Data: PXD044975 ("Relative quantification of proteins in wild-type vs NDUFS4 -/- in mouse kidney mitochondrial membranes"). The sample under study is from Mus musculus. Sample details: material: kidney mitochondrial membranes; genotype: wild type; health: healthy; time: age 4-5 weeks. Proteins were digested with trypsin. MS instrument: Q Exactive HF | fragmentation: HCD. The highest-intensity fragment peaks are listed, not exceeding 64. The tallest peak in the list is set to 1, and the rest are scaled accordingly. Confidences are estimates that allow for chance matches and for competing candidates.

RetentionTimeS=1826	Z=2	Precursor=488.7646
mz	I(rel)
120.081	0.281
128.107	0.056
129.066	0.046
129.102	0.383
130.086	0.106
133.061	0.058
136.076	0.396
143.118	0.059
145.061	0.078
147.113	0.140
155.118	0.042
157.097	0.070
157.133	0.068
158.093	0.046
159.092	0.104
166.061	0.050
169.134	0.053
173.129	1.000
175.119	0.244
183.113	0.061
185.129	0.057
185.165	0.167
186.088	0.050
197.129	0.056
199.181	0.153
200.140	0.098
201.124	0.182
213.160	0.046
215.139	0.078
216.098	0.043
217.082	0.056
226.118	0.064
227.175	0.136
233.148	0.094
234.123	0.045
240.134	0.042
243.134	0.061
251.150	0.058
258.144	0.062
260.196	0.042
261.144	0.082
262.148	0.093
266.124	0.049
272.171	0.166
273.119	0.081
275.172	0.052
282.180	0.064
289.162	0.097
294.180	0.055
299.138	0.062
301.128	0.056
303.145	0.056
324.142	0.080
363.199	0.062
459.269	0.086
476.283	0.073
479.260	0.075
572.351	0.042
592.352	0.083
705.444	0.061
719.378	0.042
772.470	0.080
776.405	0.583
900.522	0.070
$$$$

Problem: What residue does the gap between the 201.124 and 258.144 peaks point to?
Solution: The peaks are 57.020 apart, matching glycine (G) with residue mass 57.021.

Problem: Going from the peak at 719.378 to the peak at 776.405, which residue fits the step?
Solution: A residue mass of 57.021, that of glycine (G), matches the observed gap of 57.027.

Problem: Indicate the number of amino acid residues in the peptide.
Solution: Residue count: 9.

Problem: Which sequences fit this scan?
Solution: TVGGWISTR (confidence 0.98)

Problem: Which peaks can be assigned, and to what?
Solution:
158.093  y1-17
159.092  Imm-W
173.129  a2
175.119  y1
183.113  b2-18
201.124  b2
240.134  b3-18
258.144  b3
301.128  internal-GGW
363.199  y3
476.283  y4
719.378  y6
776.405  y7

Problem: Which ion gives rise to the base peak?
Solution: The ion a2 accounts for m/z 173.129: the first 2 residues (TV), charge 1+, minus CO.

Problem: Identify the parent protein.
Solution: Alkyldihydroxyacetonephosphate synthase, peroxisomal (Agps, Q8C0I1), residues 296 to 304.

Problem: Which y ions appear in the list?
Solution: y1, y3, y4, y6 and y7.

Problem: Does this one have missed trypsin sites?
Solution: Missed sites: 0.